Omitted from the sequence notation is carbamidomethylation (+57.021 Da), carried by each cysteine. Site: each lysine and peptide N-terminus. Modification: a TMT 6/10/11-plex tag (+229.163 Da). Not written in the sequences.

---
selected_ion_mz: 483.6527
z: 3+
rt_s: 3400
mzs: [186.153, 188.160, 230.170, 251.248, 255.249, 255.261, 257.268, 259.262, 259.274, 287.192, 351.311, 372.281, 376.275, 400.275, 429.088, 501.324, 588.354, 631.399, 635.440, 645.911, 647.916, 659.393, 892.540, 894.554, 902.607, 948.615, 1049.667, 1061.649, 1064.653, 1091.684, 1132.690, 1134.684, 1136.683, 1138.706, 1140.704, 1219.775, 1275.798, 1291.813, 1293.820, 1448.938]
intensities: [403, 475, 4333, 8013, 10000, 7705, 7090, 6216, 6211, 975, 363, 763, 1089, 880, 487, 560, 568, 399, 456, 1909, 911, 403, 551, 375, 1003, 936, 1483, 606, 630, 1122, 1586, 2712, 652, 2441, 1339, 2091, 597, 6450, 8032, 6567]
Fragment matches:
376.275: y1 +K
948.615: y5
1049.667: y6 +T
287.192: b1 +G
400.275: b2 +L
501.324: b3 +T
588.354: b4 +S
659.393: b5 +A
372.281: a2
631.399: a5
1448.938: p
230.170: cleaved tag
Sequences that fit:
  GLTSAGKK 90%
Modified residues: only the fixed ones
Calculated mass: 1447.9331 Da
Mass error: +2.2 ppm
Matched intensity: 19%
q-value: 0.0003
Source protein: Ribosomal protein L15 (A0A3Q2CWI5)
Position in protein: 163-170
Organism: Cyprinodon variegatus
Residues whose order the peaks leave open: G6-K7

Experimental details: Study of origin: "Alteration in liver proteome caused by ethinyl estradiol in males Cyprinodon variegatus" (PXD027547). Taxonomy: Cyprinodon variegatus. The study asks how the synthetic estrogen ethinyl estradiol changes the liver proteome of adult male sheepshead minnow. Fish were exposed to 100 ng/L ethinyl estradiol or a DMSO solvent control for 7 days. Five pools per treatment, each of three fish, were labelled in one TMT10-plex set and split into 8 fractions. Recorded for this sample: run type: fraction series; material: liver; sex: male; TMT mix: 5 ethinyl estradiol 100 ng/L pools and 5 solvent control (DMSO) pools; time: 7 days exposure. Protease used: trypsin. MS used: LTQ Orbitrap Elite.